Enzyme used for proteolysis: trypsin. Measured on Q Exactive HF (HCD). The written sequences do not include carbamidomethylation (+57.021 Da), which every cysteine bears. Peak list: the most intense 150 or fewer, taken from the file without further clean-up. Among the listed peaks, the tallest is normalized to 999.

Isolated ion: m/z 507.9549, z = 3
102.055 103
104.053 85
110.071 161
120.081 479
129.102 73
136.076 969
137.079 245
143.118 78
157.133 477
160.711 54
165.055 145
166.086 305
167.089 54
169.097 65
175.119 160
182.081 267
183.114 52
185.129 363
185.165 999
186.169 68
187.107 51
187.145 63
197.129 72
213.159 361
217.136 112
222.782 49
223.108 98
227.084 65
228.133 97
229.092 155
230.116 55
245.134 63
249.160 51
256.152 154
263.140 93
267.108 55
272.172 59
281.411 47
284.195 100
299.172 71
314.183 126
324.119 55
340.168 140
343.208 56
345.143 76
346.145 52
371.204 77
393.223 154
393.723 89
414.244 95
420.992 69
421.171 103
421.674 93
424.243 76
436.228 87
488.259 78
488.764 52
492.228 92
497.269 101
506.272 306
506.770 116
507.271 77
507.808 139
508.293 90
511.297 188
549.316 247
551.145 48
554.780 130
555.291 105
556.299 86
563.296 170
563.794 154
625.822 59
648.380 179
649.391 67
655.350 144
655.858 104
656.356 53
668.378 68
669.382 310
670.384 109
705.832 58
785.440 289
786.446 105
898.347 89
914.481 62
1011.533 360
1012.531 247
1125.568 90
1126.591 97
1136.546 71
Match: VLAINPEHVLFNR, almost certain
Mods: none; Calculated mass: 1520.8463 Da; Error: -2.3 ppm; Intensity explained: 51%; Bonds covered: 10 of 12; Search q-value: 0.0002; Order not shown by the fragments: V1-L2, F11-N12
Explained peaks: 102.055 is imm E, 110.071 is imm H, 120.081 is imm F, 157.133 is LA-CO internal, 175.119 is y_1, 185.129 is LA internal, 185.165 is a_2, 186.169 is a_2 isotope, 213.159 is b_2, 228.133 is IN internal, 267.108 is EH internal, 284.195 is b_3, 299.172 is AIN internal, 393.223 is y_6++, 393.723 is y_6++ isotope, 436.228 is y_3, 497.269 is y_8-H2O++, 506.272 is y_8++, 506.770 is y_8++ isotope, 507.271 is y_8++ 2nd isotope, 549.316 is y_4, 554.780 is y_9-NH3++, 563.296 is y_9++, 563.794 is y_9++ isotope, 648.380 is y_5, 655.350 is y_11++, 655.858 is y_11++ isotope, 656.356 is y_11++ 2nd isotope, 785.440 is y_6, 786.446 is y_6 isotope, 914.481 is y_7, 1011.533 is y_8, 1012.531 is y_8 isotope, 1125.568 is y_9